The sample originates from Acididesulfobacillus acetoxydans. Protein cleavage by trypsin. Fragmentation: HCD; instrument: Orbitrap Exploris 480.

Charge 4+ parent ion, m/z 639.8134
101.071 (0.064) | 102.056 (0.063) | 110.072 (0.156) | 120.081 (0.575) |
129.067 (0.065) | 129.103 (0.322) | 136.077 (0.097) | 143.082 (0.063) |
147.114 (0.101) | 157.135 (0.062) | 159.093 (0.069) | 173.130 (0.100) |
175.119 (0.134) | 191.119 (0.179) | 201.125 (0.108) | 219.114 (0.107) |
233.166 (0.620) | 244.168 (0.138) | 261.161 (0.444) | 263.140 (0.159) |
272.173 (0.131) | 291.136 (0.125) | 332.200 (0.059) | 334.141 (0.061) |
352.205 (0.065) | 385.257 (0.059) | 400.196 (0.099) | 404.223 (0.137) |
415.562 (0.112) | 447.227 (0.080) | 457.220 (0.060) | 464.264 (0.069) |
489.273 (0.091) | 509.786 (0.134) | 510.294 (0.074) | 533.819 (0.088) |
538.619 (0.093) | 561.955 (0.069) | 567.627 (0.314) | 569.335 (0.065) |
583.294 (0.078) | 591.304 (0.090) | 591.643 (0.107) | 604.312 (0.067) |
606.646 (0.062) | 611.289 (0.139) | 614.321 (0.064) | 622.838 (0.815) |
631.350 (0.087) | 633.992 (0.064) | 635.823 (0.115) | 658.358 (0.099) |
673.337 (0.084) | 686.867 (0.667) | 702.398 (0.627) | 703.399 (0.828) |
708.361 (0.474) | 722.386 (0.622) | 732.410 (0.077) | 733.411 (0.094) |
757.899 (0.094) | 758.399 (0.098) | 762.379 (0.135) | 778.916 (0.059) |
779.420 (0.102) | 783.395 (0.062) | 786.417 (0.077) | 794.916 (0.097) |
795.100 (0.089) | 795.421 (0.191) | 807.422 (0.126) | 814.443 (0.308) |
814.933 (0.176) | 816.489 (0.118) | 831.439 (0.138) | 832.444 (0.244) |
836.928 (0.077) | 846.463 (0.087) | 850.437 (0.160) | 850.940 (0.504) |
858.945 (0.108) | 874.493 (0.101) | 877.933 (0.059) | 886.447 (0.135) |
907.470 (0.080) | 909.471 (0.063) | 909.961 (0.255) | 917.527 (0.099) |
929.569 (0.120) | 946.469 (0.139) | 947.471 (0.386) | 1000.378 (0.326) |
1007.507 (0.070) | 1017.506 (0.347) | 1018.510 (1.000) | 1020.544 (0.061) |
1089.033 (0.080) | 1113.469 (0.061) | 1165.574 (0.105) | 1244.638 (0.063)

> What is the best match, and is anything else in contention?
WGPNWEDDLAGAPETGKKDSNLR
Confidence: 99%
Lower-ranked matches: none in contention

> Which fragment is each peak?
175.119,y1 +R
489.273,y4 +SNL
604.312,y5 +D
732.410,y6 +K
917.527,y8 +GK
509.786,y9(2+) +T
1244.638,y11 +PE
622.838,y11(2+)
415.562,y11(3+)
658.358,y12(2+) +A
686.867,y13(2+) +G
722.386,y14(2+) +A
778.916,y15(2+) +L
1000.378,b8
1113.469,b9 +L
614.321,y11-NH3(2+)
102.056,imm. E
159.093,imm. W
779.420,y15(2+) M+1
Likely interfering peptide: LFADEPGYLPR [z=2] - b2 261.161, y2 272.173, b3 332.200, y3 385.257, b4 447.227, y6 702.398, y7 831.439, y8 946.469, y9 1017.506